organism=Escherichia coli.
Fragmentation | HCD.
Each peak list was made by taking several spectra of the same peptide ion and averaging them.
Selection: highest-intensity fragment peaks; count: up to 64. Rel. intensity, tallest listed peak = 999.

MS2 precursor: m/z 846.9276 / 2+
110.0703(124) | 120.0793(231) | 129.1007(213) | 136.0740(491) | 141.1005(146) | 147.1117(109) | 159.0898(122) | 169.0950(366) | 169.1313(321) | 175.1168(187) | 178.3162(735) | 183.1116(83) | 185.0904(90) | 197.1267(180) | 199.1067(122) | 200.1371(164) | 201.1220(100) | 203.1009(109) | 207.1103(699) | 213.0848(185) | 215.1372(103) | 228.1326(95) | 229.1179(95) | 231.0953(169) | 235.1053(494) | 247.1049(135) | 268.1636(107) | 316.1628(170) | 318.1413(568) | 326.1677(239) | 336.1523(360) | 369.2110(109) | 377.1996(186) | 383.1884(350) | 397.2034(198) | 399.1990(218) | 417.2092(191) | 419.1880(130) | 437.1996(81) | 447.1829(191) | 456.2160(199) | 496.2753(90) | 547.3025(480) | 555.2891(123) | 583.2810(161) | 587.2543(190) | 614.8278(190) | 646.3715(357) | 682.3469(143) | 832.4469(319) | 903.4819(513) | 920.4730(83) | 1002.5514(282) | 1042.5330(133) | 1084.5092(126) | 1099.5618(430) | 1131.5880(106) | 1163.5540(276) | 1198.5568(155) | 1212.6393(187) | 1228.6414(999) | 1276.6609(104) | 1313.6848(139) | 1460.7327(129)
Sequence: AYTEPEVAWVGLTEK
Confidence in the match: secure
PTMs: none | Formula: C78H117N17O25 | Calculated monoisotopic mass: 1691.8407 Da | Bond coverage: 11 of 14 | Protein: Dihydrolipoyl dehydrogenase (lpdA, P0A9P0) | Position in protein: 351-365
Peaks accounted for: 129.1007 -> y1-18; 136.0740 -> immonium Y; 147.1117 -> y1; 159.0898 -> immonium W; 197.1267 -> internal LT-18; 201.1220 -> internal EV-28; 203.1009 -> internal TE-28; 207.1103 -> a2; 213.0848 -> internal TE-18; 215.1372 -> internal LT; 229.1179 -> internal EV; 231.0953 -> internal TE; 235.1053 -> b2; 318.1413 -> b3-18; 326.1677 -> internal PEV; 336.1523 -> b3; 377.1996 -> y3; 397.2034 -> internal PEVA; 447.1829 -> b4-18; 547.3025 -> y5; 583.2810 -> internal PEVAW; 614.8278 -> y11(2+); 646.3715 -> y6; 682.3469 -> internal PEVAWV; 832.4469 -> y7; 903.4819 -> y8; 1002.5514 -> y9; 1131.5880 -> y10; 1228.6414 -> y11